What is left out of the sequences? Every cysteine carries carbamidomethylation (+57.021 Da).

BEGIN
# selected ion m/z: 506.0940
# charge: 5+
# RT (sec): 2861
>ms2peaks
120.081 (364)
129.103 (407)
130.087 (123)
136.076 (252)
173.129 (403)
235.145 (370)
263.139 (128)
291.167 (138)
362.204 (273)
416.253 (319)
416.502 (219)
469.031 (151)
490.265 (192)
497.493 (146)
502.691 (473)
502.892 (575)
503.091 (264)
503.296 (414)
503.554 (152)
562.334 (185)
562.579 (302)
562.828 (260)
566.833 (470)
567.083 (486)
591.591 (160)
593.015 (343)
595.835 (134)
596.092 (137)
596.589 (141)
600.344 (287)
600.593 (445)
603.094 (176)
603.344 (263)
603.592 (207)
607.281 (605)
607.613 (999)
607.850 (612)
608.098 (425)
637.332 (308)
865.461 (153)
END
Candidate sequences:
  VYIFRADRRSGTLIKIFQASGK 90%
Mods: none
Monoisotopic mass: 2525.4231 Da
Share of listed intensity explained: 38%
Protein: Integrin alpha-9 (ITGA9, Q13797)
Protein positions: 277-298
Protein's organism: Homo sapiens
Measured neutral mass: 2525.434 Da
Order not shown by the fragments: V1-Y2, I3-D7, R8-K15, S20-K22
Identified fragments:
120.081 → Imm-F
129.103 → y1-18
130.087 → y1-17
136.076 → Imm-Y
235.145 → a2
263.139 → b2
291.167 → y3
362.204 → y4
490.265 → y5
502.691 → p-17^5
502.892 → p-17^5 13C
503.091 → p-17^5 13C2
503.296 → p-17^5 13C3
593.015 → b15^3
637.332 → y6
865.461 → b7

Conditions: In terms of species, the sample is from Homo sapiens. Enzymatic digestion was performed using trypsin. Precursor fragmentation: HCD.